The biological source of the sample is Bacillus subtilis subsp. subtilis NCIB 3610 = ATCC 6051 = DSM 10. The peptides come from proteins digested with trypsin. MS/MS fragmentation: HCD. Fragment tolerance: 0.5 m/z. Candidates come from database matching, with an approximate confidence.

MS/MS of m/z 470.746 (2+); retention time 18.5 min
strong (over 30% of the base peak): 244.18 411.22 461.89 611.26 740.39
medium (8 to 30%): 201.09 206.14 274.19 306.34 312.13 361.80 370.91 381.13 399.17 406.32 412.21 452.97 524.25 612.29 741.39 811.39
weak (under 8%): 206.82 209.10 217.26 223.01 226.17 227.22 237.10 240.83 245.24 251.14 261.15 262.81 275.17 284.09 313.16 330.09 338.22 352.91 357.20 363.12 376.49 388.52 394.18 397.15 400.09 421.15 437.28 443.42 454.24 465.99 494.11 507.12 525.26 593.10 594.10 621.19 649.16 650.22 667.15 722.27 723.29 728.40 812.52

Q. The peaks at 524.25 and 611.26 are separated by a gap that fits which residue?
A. They sit 87.01 apart, and that matches serine (S) (residue mass 87.03).

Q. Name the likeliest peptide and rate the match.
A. EAESLHVR (confidence 0.99)

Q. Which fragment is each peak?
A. 201.09 is b2, 274.19 is y2, 306.34 is y5++, 312.13 is b3-H2O, 330.09 is b3, 361.80 is y6-H2O++, 370.91 is y6++, 394.18 is y3-NH3, 399.17 is b4-H2O, 406.32 is y7++, 411.22 is y3, 412.21 is y3 isotope, 461.89 is p-H2O++, 524.25 is y4, 525.26 is y4 isotope, 611.26 is y5, 612.29 is y5 isotope, 722.27 is y6-H2O, 740.39 is y6, 741.39 is y6 isotope, 811.39 is y7, 812.52 is y7 isotope

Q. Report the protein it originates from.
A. Dimodular nonribosomal peptide synthase (dhbF, P45745), residues 58 to 65.

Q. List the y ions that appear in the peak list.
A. y2, y3, y4, y5, y6 and y7.